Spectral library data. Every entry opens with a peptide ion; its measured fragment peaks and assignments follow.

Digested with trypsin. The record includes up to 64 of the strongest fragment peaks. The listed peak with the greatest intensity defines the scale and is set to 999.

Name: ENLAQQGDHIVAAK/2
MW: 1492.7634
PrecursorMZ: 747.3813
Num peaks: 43
240.090 13
289.181 35 y3
293.153 12
311.163 12
317.148 11
327.162 16
339.160 30 b3-H2O
357.156 16
357.173 67 b3
388.251 25 y4
410.197 42 b4-H2O
428.206 30 b4
455.233 12
522.266 14
525.264 14 y10-NH3(2+)
538.256 11 b5-H2O
551.776 11
569.311 33 y11(2+)
630.831 11
638.392 64 y6
665.832 18 b13-NH3(2+)
666.308 24 b6-H2O
682.872 16 y13(2+)
721.350 14
721.854 15
733.360 14
803.380 11
810.442 125 y8
861.376 10
938.503 28 y9
939.496 29
975.407 19 b9-H2O
1050.535 11
1066.561 14 y10
1121.567 11
1137.600 20 y11
1228.686 40
1250.673 59 y12
1375.699 43
1458.721 39
1475.741 223
1489.759 80
1493.760 999 p
Confidence: 99%

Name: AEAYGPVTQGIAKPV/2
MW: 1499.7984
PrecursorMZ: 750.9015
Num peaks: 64
215.131 100
268.160 75
272.113 358
272.125 195 b3
287.131 135 int TQG
329.143 124
337.185 125
345.221 79
346.140 82
392.142 78
403.152 81
403.164 92
407.190 175 a4
414.267 203 y4
422.168 73
435.183 228 b4
464.204 101
476.212 82
483.253 94 int PVTQG
492.206 213 b5
496.288 105 y10-H2O(2+)
530.268 75
533.815 112 y11(2+)
584.370 281 y6
596.360 71
598.327 87
599.354 117
606.839 94 y12-NH3(2+)
622.807 67
630.688 69
636.325 67
650.865 120 y13(2+)
651.361 197
660.334 100 a7
688.319 117 b7
689.328 194
699.334 75
712.433 100 y7
713.426 79
720.876 202
744.340 87
795.460 75 y8-H2O
796.467 117 y8-NH3
813.482 614 y8
816.424 78
852.494 185
853.958 81
873.346 77
887.458 256
889.467 70
899.425 109 b9-H2O
913.547 75
917.426 112 b9
991.591 74 y10-H2O
1009.602 999 y10
1015.559 71
1066.618 295 y11
1088.541 112
1158.572 283 b12
1159.545 100
1229.675 416 y12
1286.676 117 b13
1482.789 334
1500.796 948 p
Confidence: 99%